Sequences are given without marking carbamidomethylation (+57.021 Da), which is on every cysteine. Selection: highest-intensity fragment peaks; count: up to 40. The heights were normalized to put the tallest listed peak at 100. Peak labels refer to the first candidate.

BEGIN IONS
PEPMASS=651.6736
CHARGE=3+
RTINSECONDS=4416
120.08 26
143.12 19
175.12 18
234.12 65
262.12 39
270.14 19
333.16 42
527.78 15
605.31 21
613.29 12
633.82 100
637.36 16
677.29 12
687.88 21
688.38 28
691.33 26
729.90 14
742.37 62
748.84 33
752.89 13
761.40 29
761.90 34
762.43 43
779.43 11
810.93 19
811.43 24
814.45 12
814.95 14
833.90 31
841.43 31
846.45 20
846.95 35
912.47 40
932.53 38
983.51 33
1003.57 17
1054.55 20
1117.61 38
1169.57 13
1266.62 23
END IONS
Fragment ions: 234.12 is a2 | 762.43 is y6 | 333.16 is b3 | 262.12 is b2 | 1117.61 is y10 | 932.53 is y8 | 846.95 is y16 2+ M+1 | 761.90 is y14 2+ M+1 | 761.40 is y14 2+ | 688.38 is y13 2+ M+1 | 120.08 is immonium F | 811.43 is y15 2+ M+1 | 687.88 is y13 2+ | 846.45 is y16 2+ | 810.93 is y15 2+ | 175.12 is y1 | 1003.57 is y9 | 637.36 is y12 2+ | 814.95 is y16-CH4SO 2+ M+1 | 752.89 is y14-NH3 2+ | 814.45 is y16-CH4SO 2+
Candidate peptides: {"NFAVM(ox)TGVNAGISCVLKR": "99%"}
Modified residues: oxidation on M5
Precursor error: +0.9 ppm
Share of listed intensity explained: 52%
Bond coverage: 10 of 17
Measured neutral mass: 1951.999 Da
Residues whose order the peaks leave open: N1-F2, G7-V8, G11-I12, S13-K17

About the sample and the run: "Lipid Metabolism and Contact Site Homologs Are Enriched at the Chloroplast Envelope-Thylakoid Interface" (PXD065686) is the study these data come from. The biological material was derived from Lathyrus oleraceus. Experimental condition: material: chloroplast membrane fraction; extract: sucrose gradient membrane fraction, in-gel tryptic digest. Cleavage enzyme: trypsin. Note that the instrument was Orbitrap Eclipse.